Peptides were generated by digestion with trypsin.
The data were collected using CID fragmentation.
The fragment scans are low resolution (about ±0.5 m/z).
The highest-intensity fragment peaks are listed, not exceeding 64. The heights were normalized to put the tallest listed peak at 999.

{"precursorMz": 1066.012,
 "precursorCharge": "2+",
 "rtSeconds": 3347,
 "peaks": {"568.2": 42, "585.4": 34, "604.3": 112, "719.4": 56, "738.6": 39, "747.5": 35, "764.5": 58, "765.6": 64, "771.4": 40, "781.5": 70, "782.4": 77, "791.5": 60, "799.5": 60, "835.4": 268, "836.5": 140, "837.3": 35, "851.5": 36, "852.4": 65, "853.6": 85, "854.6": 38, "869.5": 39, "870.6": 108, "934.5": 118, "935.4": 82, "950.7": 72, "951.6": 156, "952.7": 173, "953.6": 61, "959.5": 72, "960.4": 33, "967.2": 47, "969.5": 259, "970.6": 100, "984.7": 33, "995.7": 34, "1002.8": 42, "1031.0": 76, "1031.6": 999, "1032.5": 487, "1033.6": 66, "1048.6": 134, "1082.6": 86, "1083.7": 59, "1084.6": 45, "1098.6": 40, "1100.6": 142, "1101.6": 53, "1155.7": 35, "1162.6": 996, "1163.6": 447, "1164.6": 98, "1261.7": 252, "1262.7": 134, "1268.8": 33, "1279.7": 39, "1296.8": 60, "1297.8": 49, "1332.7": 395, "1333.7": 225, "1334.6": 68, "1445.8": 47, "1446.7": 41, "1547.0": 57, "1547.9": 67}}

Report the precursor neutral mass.
Result 2130.009 Da; calc: (m/z − 1.00728) × 2.

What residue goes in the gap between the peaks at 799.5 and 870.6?
The difference is 71.1, which corresponds to alanine (A), residue mass 71.0.

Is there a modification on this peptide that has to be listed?
Yes. To report: oxidation on M15.

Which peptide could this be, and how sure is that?
ANNADVTIAVMPVPM[+15.9949]EEASR
Assignment confidence: 99%

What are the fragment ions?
[(568.2, "b6-NH3"), (585.4, "b6"), (771.4, "a8"), (781.5, "b8-H2O"), (782.4, "b8-NH3"), (799.5, "b8"), (835.4, "y7"), (836.5, "y7 isotope"), (852.4, "b9-H2O"), (853.6, "b9-NH3"), (854.6, "b9-NH3 isotope"), (870.6, "b9"), (934.5, "y8"), (935.4, "y8 isotope"), (951.6, "b10-H2O"), (969.5, "b10"), (970.6, "b10 isotope"), (1031.6, "y9"), (1032.5, "y9 isotope"), (1082.6, "b11-H2O"), (1100.6, "b11"), (1101.6, "b11 isotope"), (1162.6, "y10"), (1163.6, "y10 isotope"), (1261.7, "y11"), (1262.7, "y11 isotope"), (1279.7, "b13-NH3"), (1296.8, "b13"), (1297.8, "b13 isotope"), (1332.7, "y12"), (1333.7, "y12 isotope"), (1445.8, "y13"), (1446.7, "y13 isotope")]

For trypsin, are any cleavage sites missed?
Zero.